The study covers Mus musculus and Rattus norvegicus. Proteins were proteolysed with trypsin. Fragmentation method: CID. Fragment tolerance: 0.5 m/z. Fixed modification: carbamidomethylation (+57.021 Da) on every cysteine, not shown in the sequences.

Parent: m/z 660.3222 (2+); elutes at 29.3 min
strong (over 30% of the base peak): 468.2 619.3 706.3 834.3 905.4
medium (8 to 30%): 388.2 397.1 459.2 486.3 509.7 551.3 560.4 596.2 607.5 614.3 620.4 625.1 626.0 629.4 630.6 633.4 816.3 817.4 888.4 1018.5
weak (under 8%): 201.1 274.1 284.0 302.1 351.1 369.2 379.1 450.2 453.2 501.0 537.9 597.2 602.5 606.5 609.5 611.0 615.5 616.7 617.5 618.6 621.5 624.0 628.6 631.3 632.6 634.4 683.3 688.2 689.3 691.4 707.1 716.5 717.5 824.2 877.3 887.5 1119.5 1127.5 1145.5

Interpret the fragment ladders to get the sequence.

For precursor m/z 660.3222 and charge 2+: neutral mass 1318.630 Da.

In the y series, reading runs from the C-terminus and begins at water plus a proton (19.018):
y ion 388.2: +369.2 = an unassigned stretch
y ion 459.2: +71.0 = A
y ion 619.3: +160.1 = C(+57.02)
y ion 706.3: +87.0 = S
y ion 834.3: +128.0 = K/Q
y ion 905.4: +71.1 = A
y ion 1018.5: +113.1 = L/I
y ion 1119.5: +101.0 = T
Step from the last y ion to MH+: 200.1 = tentatively A + E, or L/I + S, or T + V, order unknown

Reading the b ions from the N-terminus, with a proton (1.007) as the start:
b2 201.1: +200.1 = tentatively A + E, or L/I + S, or T + V, order unknown
b3 302.1: +101.0 = T
b5 486.3: +184.2 = tentatively A + L/I, or P + S, order unknown
b6 614.3: +128.0 = K/Q
b ion 1145.5: +531.2 = an unassigned stretch
Spacing between the final b ion and MH+ minus water: 156.1 = R

Joining the ladders at b 1145.5 and y 388.2: 213.1 = tentatively G + R, or N + V, order unknown

Together the steps give <200.1>TLA(K/Q)SCA<213.1>R, with each open stretch written as its mass. Any L could be I.

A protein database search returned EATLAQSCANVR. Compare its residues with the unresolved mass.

200.1 Da is EA, whose residues add up to 200.080.
213.1 Da is NV, whose residues add up to 213.111.
Its calculated mass is 1318.630 Da, and the precursor gives 1318.630.

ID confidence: 99%
Fragment ions: 201.1 = b(2) | 284.0 = b(3)-H2O | 302.1 = b(3) | 388.2 = y(3) | 397.1 = b(4)-H2O | 459.2 = y(4) | 468.2 = b(5)-H2O | 486.3 = b(5) | 509.7 = y(9)++ | 551.3 = y(10)-H2O++ | 560.4 = y(10)++ | 596.2 = y(11)++ or b(6)-H2O | 614.3 = b(6) | 615.5 = b(6) M+1 | 619.3 = y(5) | 620.4 = y(5) M+1 | 683.3 = b(7)-H2O | 688.2 = y(6)-H2O | 689.3 = y(6)-NH3 | 706.3 = y(6) | 707.1 = y(6) M+1 | 817.4 = y(7)-NH3 | 834.3 = y(7) | 887.5 = y(8)-H2O | 888.4 = y(8)-NH3 | 905.4 = y(8) | 1018.5 = y(9) | 1119.5 = y(10) | 1127.5 = b(11)-H2O | 1145.5 = b(11)